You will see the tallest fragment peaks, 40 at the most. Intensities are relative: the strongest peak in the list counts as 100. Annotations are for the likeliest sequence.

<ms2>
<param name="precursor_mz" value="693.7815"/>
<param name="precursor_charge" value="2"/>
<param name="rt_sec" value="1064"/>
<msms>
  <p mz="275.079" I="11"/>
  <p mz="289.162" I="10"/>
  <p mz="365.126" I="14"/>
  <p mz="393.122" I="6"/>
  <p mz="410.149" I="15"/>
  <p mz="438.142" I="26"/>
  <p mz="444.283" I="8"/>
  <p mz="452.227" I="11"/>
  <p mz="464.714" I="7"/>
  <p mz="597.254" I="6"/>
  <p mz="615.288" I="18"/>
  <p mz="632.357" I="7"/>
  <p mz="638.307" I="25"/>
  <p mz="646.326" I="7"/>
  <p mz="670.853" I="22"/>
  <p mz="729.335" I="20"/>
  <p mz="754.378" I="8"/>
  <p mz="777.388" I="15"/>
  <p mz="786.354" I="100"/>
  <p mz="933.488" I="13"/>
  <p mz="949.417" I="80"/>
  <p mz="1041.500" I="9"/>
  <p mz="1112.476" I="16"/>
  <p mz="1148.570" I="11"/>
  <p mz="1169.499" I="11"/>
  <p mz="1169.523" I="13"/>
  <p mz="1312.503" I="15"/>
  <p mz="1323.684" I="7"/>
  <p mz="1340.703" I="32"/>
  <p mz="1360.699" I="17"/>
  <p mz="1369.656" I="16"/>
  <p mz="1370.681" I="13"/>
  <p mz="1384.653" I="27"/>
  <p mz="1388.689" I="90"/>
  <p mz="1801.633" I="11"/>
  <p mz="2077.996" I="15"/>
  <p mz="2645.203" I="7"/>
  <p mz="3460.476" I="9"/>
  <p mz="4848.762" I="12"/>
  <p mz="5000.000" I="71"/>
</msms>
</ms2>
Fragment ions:
275.079,b_2
289.162,y_3
410.149,a_3
438.142,b_3
452.227,y_4
615.288,y_5
729.335,y_6
786.354,y_7
949.417,y_8
1112.476,y_9
1169.499,y_10
Putative peptide: [+57.0215]-C[+57.0215]GYYGNYYGGR
Chance of being right: 90%
Modified residues: carbamidomethylation on the N-terminus and carbamidomethylation on C1
Calculated monoisotopic mass: 1385.5459 Da
Precursor error: +1.8 ppm
Intensity explained: 38%
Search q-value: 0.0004

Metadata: Species sampled: Mus musculus. Recorded for this sample: material: bone marrow myeloma cells; treatment: immunoprecipitation with anti-YBX1 antibody; extract: YBX1 immunoprecipitate, in-gel trypsin digest. The digesting enzyme was trypsin. Fragmentation by CID; spectra measured on Q Exactive HF.